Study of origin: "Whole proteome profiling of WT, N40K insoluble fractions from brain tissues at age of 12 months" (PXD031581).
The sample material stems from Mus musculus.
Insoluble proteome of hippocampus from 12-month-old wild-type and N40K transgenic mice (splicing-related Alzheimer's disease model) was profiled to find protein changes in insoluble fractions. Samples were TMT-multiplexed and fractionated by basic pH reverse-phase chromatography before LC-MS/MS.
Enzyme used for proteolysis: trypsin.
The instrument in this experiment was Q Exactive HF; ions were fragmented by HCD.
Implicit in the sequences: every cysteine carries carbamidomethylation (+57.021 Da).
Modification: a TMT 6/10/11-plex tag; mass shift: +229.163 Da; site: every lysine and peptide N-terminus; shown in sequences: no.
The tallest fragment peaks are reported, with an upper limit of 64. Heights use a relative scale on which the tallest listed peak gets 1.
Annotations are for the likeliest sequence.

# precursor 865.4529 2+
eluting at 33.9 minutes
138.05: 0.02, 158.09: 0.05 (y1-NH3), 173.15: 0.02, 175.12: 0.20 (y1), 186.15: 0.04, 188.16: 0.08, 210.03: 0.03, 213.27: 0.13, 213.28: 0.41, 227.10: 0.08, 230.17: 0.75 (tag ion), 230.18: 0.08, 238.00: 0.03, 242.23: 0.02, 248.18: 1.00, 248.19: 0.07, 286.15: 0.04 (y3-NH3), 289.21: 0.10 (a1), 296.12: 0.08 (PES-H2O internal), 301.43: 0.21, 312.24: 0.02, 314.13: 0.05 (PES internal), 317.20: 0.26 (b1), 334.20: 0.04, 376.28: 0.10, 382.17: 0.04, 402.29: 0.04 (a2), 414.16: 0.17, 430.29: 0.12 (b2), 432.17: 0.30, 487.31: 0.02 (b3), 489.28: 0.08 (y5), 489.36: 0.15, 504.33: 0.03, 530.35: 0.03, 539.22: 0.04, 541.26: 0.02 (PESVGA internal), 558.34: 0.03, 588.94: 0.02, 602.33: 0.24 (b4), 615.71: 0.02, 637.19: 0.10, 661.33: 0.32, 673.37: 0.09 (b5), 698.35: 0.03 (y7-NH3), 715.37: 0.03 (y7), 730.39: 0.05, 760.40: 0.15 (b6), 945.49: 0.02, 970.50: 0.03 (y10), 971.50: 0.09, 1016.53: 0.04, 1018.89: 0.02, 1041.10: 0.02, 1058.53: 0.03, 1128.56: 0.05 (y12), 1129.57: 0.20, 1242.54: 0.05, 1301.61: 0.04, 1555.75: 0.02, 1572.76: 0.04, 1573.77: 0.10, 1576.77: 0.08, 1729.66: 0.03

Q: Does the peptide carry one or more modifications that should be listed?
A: No, none to report.

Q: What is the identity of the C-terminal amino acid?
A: Arginine, R.

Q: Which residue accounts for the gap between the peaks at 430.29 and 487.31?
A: The interval measures 57.02 and matches glycine (G), residue mass 57.02.

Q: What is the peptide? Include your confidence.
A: SLGDASPSAPESVGAR [secure]

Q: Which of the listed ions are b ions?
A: b1, b2, b3, b4, b5 and b6.

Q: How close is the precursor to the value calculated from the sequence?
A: The error is +3.9 ppm relative to the theoretical m/z of 865.4495.